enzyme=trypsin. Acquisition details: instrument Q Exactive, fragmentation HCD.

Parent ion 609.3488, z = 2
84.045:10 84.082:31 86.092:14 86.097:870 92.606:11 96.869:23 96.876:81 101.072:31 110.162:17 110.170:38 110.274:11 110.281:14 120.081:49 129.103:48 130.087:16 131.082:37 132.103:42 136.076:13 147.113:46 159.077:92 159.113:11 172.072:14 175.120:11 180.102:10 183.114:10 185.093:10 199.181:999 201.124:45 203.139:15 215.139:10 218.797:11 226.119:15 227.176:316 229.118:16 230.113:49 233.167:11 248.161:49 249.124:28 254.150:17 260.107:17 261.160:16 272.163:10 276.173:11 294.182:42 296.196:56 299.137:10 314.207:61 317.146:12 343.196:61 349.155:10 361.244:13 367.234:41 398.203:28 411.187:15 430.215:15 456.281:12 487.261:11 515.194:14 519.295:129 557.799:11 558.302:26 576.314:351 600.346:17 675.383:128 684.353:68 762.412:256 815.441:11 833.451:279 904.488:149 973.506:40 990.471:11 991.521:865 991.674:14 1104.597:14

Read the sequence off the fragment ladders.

For the precursor at m/z 609.3488 in charge state 2+, the neutral mass is 1216.683 Da.

From the C-terminus, the y series, with water plus one proton (19.018) as its origin:
y1 147.113: +128.095 = K
y2 294.182: +147.069 = F
y4 519.295: +225.113 = tentatively P + Q, order unknown
y5 576.314: +57.019 = G
y6 675.383: +99.069 = V
y7 762.412: +87.029 = S
y8 833.451: +71.039 = A
y9 904.488: +71.037 = A
y10 991.521: +87.033 = S
y11 1104.597: +113.076 = L/I
Remainder from the last y ion to MH+: 113.09 = L/I

The b-ion series, read from the N-terminus, with a start of 1.007 (one proton):
b2 227.176: +226.169 = possibly L/I + L/I
b3 314.207: +87.031 = S
b5 456.281: +142.074 = possibly A + A

Sequence with mass gaps: LLSAASVG{225.113}FK. Leu and Ile weigh the same, so both are written L.

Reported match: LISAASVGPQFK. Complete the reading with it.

PQ weighs 225.111, for the gap of 225.113.
Its calculated mass is 1216.682 Da, and the precursor gives 1216.683.

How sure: 99%
Ion assignments: a2 (199.181), imm. L/I (86.097), y10 (991.521), y5 (576.314), b2 (227.176), y8 (833.451), y7 (762.412), y9 (904.488), y4 (519.295), y6 (675.383), internal-SA (159.077), internal-ISAA (343.196), b3 (314.207), b3-H2O (296.196), imm. F (120.081), internal-SAA (230.113), y1-H2O (129.103), y1 (147.113), internal-IS (201.124), y2 (294.182), b4-H2O (367.234), y10-H2O (973.506), internal-SA-CO (131.082), imm. K-NH3 (84.082), imm. Q (101.072), internal-VGP (254.150), precursor-H2O^2+ (600.346), y1-NH3 (130.087), internal-PQ (226.119), y11 (1104.597), b5 (456.281), internal-SAAS (317.146), y10-H2O^2+ (487.261), y8-H2O (815.441), y2-H2O (276.173), imm. Q-NH3 (84.045), internal-IS-H2O (183.114)